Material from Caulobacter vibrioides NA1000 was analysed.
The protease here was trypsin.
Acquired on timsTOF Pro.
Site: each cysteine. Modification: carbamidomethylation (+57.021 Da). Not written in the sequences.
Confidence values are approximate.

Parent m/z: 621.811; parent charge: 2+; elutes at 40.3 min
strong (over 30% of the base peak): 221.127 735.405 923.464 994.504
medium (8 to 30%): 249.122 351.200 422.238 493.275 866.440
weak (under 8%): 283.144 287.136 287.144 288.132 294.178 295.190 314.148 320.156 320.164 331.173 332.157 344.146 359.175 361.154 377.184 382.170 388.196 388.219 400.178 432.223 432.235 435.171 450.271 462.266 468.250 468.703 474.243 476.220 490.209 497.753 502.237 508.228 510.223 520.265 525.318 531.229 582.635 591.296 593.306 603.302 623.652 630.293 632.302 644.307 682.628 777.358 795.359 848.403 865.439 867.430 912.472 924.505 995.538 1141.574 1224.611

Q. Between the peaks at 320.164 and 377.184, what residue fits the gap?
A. The distance between the peaks is 57.020, which fits the residue mass of glycine (G), 57.021.

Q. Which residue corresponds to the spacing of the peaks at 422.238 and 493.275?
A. The spacing comes out at 71.037. That corresponds to alanine (A), residue mass 71.037.

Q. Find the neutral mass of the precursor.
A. 1241.607 Da; that is (m/z − 1.00728) times 2.

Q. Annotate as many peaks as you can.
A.
y2 +FK 294.178
y3 +G 351.200
y4 +A 422.238
y5 +A 493.275
y7 +IE 735.405
y8 +M 866.440
y9 +G 923.464
y10 +A 994.504
y10²⁺ 497.753
y11 +F 1141.574
b2 +TF 249.122
b3 +A 320.164
b4 +G 377.184
b5 +M 508.228
b4-H2O 359.175
b5-H2O 490.209
b6-H2O 603.302
a2 221.127

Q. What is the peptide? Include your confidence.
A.
- TFAGMIEAAGFK - almost certain

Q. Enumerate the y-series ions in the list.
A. y2, y3, y4, y5, y7, y8, y9, y10 and y11.

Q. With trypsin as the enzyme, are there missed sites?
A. Zero.

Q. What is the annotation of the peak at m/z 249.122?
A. The ion observed at m/z 249.122 is b2. It represents the first 2 residues (TF), charge 1+.

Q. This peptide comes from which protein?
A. Ubiquinone/menaquinone biosynthesis C-methyltransferase UbiE (ubiE, B8GVY5), residues 221 to 232.